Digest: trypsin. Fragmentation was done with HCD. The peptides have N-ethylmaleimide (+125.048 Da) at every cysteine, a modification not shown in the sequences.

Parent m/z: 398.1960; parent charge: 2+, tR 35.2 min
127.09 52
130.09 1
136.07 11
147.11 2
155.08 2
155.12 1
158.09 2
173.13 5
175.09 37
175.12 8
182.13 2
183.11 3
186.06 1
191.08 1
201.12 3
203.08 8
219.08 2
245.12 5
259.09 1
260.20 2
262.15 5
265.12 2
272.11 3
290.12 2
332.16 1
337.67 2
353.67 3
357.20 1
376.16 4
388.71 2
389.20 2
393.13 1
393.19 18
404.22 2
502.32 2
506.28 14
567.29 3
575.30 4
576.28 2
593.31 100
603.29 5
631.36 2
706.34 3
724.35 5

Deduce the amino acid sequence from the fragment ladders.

For precursor m/z 398.1960 and charge 2+: neutral mass 794.377 Da.

From a start of water plus a proton (19.018), the y ions read from the C-terminal end:
y1 175.12: +156.10 = R
y2 262.15: +87.03 = S
y3 393.19: +131.04 = M
y4 506.28: +113.09 = L/I
y5 593.31: +87.03 = S
y6 724.35: +131.04 = M
How far from the last y ion to MH+? 71.03 = A

With a proton (1.007) as the starting point, the b ladder from the N-terminus reads:
b2 203.08: +202.07 = possibly A + M, or D + S (order not shown)
b3 290.12: +87.04 = S

The matching peptide is AMSLMSR; 794.378 Da is its calculated mass. These steps cannot tell L from I.

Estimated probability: 99%
Ion assignments:
175.12 y1
262.15 y2
393.19 y3
506.28 y4
593.31 y5
724.35 y6
203.08 b2
290.12 b3
158.09 y1-NH3
245.12 y2-NH3
376.16 y3-NH3
575.30 y5-H2O
576.28 y5-NH3
706.34 y6-H2O
353.67 y6-H2O²⁺
272.11 b3-H2O
175.09 a2
173.13 int(SL-CO)
183.11 int(SL-H2O)
191.08 int(MS-CO)
201.12 int(SL)
219.08 int(MS)
332.16 int(MSL)